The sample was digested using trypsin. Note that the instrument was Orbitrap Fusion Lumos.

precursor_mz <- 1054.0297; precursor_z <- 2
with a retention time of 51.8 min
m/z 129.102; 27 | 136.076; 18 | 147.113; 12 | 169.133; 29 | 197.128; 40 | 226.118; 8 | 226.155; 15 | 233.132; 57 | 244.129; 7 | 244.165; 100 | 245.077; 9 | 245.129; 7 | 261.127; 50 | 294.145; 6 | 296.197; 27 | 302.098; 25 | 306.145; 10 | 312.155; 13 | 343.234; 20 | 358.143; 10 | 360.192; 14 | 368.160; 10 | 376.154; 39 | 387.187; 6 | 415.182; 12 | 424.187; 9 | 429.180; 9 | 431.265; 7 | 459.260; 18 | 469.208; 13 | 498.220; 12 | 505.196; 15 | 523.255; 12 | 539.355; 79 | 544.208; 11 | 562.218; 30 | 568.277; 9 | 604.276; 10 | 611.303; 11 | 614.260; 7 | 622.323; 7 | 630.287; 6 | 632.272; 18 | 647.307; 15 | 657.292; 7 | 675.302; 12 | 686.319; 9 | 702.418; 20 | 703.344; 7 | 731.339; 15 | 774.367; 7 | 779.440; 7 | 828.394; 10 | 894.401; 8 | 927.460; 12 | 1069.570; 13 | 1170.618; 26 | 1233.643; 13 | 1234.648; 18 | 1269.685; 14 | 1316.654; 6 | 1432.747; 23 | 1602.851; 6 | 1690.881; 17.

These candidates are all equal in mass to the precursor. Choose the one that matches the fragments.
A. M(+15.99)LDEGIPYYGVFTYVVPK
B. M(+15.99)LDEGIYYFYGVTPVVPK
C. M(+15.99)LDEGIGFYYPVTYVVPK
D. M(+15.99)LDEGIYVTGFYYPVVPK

D (M(+15.99)LDEGIYVTGFYYPVVPK).

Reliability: almost certain
Annotation:
147.113: y1
244.165: y2
343.234: y3
539.355: y5
702.418: y6
1069.570: y9
1170.618: y10
1269.685: y11
1432.747: y12
1602.851: y14
261.127: b2
376.154: b3
505.196: b4
562.218: b5
675.302: b6
129.102: y1-H2O
226.155: y2-H2O
197.128: b2-CH4SO
312.155: b3-CH4SO
358.143: b3-H2O
498.220: b5-CH4SO
544.208: b5-H2O
611.303: b6-CH4SO
657.292: b6-H2O
774.367: b7-CH4SO
233.132: a2
647.307: a6
245.077: internal-DE
296.197: internal-PVV
302.098: internal-DEG
306.145: internal-TGF
360.192: internal-YPV
368.160: internal-GFY
415.182: internal-LDEG
424.187: internal-YYP
459.260: internal-YPVV
469.208: internal-TGFY
523.255: internal-YYPV
136.076: Y immonium